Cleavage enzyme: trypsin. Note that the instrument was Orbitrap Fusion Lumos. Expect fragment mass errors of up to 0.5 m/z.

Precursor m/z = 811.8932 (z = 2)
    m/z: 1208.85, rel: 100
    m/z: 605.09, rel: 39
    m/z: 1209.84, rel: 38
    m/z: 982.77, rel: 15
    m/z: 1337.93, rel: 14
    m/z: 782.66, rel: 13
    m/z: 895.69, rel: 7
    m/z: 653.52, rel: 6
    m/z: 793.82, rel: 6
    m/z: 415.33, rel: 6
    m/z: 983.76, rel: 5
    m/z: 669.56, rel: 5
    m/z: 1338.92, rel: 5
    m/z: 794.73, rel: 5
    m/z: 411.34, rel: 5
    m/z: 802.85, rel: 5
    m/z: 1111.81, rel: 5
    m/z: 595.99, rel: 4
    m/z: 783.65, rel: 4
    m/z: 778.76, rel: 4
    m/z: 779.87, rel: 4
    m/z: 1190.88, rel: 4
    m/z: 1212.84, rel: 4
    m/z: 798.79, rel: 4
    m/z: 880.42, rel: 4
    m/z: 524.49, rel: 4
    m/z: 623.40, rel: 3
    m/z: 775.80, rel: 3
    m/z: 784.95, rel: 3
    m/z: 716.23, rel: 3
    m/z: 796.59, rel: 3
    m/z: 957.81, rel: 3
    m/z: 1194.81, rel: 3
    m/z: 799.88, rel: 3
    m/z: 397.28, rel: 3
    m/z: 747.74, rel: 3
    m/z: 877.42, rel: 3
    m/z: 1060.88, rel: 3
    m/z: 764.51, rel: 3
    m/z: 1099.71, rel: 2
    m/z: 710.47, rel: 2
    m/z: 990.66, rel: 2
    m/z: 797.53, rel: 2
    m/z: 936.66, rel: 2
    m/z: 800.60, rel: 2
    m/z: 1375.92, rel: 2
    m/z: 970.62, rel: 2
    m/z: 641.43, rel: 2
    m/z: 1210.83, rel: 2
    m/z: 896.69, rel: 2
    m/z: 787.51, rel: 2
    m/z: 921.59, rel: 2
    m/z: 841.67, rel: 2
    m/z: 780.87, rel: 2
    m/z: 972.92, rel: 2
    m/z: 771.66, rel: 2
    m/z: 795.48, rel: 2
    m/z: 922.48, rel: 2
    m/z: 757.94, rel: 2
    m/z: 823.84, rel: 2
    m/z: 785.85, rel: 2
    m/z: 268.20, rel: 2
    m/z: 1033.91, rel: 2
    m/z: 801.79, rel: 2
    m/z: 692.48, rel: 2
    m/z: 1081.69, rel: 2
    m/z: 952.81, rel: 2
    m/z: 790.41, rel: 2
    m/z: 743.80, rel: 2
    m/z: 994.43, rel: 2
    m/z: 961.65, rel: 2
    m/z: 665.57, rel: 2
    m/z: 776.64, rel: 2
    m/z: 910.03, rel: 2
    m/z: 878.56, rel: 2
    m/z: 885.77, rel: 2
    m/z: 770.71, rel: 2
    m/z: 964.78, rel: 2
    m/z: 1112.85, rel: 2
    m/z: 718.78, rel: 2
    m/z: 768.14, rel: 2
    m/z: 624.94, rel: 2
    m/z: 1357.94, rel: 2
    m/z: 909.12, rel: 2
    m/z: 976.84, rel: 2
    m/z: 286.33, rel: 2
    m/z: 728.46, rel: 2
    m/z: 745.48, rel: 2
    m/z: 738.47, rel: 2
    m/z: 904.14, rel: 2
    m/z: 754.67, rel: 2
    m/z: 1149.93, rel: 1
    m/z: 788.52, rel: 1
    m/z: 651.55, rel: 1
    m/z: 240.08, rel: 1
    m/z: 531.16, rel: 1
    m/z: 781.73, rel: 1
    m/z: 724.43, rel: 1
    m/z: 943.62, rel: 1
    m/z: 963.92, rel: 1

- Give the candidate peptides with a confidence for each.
  EGVEPESLEELYTK 0.99

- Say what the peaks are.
  411.34 y3 | 415.33 b4 | 524.49 y4 | 605.09 y10²⁺ | 641.43 b6 | 653.52 y5 | 669.56 y11²⁺ | 710.47 b7-H2O | 747.74 y13²⁺ | 782.66 y6 | 783.65 y6 13C | 841.67 b8 | 895.69 y7 | 896.69 y7 13C | 970.62 b9 | 982.77 y8 | 983.76 y8 13C | 1099.71 b10 | 1111.81 y9 | 1112.85 y9 13C | 1190.88 y10-H2O | 1194.81 b11-H2O | 1208.85 y10 | 1209.84 y10 13C | 1212.84 b11 | 1337.93 y11 | 1338.92 y11 13C | 1375.92 b12

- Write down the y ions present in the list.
  y3, y4, y5, y6, y7, y8, y9, y10, y11 and y13.